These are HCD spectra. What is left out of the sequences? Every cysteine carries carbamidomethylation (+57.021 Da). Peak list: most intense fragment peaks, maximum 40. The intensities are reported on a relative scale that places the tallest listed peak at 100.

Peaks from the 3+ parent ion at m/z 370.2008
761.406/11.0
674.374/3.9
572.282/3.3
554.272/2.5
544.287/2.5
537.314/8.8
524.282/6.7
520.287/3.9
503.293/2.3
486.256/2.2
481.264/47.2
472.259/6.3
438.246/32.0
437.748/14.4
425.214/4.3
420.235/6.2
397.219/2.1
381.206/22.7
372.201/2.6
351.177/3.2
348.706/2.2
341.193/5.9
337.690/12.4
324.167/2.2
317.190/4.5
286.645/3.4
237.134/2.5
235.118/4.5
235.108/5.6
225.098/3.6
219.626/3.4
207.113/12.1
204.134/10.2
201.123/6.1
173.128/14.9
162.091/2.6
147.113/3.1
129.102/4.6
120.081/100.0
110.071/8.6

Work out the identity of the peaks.
y1 +K: 147.113
y2 +G: 204.134
y3 +H: 341.193
y4 +P: 438.246
y4²⁺: 219.626
y5 +V: 537.314
y6 +H: 674.374
y6²⁺: 337.690
y7 +S: 761.406
y7²⁺: 381.206
y8²⁺ +L: 437.748
y9²⁺ +S: 481.264
b2 +FS: 235.108
b5 +LSH: 572.282
b5²⁺: 286.645
y1-H2O: 129.102
y3-NH3: 324.167
y4-H2O: 420.235
y5-NH3: 520.287
y7-H2O²⁺: 372.201
y9-H2O²⁺: 472.259
b5-H2O: 554.272
a2: 207.113
a5: 544.287
internal-SL-CO: 173.128
internal-SL: 201.123
internal-SH: 225.098
internal-PH: 235.118
internal-HV: 237.134
internal-SLSH: 425.214
Imm-H: 110.071
Imm-F: 120.081

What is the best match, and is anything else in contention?
#1 FSLSHVPHGK (99%)

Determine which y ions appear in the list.
y1, y2, y3, y4, y5, y6, y7, y8 and y9.

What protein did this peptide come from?
Glycogen [starch] synthase, liver (GYS2, P54840), residues 685 to 694.

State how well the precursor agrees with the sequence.
The mass error is -1.8 ppm, as the calculated m/z is 370.2015.

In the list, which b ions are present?
b2 and b5.